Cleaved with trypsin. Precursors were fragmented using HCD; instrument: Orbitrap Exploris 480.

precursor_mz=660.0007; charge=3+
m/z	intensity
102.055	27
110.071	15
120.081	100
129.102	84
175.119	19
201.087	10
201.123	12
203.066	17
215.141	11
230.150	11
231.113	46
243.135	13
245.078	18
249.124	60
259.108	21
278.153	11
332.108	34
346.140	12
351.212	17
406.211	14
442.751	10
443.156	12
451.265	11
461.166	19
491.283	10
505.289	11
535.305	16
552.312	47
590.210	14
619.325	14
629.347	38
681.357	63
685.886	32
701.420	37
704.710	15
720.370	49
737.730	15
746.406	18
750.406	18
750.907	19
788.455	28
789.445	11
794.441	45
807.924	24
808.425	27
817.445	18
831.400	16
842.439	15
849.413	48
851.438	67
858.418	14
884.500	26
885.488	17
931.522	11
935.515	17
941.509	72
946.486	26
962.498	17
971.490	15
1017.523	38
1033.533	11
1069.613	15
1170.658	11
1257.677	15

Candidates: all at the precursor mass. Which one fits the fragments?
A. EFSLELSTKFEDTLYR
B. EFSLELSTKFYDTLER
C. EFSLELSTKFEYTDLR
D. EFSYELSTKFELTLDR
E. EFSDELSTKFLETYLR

Chosen: E (EFSDELSTKFLETYLR). Matching b and y ions: 5 for A, 3 for B, 3 for C, 4 for D and 15 for E.

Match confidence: 0.99
Marked peaks: 102.055 -> a1; 120.081 -> immonium F; 175.119 -> y1; 201.123 -> internal LS; 203.066 -> internal SD; 215.141 -> internal EL-CO; 230.150 -> internal TK; 243.135 -> internal EL; 245.078 -> internal DE; 249.124 -> a2; 259.108 -> b2-H2O; 332.108 -> internal SDE; 346.140 -> b3-H2O; 451.265 -> y3; 461.166 -> b4-H2O; 535.305 -> y8(2+); 552.312 -> y4; 590.210 -> b5-H2O; 629.347 -> y10(2+); 681.357 -> y5; 685.886 -> y11(2+); 750.406 -> y12(2+); 750.907 -> y12(2+)+i; 794.441 -> y6; 807.924 -> y13(2+); 808.425 -> y13(2+)+i; 842.439 -> y14-H2O(2+); 851.438 -> y14(2+); 941.509 -> y7; 1069.613 -> y8; 1170.658 -> y9; 1257.677 -> y10
Likely interfering peptide: FKLDEIAEALETNVQMK, charge 3, m/z 660.34; its peaks: 278.153 -> y2; 406.211 -> y3; 619.325 -> y5; 720.370 -> y6; 746.406 -> b6; 817.445 -> b7; 849.413 -> y7; 946.486 -> b8; 962.498 -> y8; 1017.523 -> b9; 1033.533 -> y9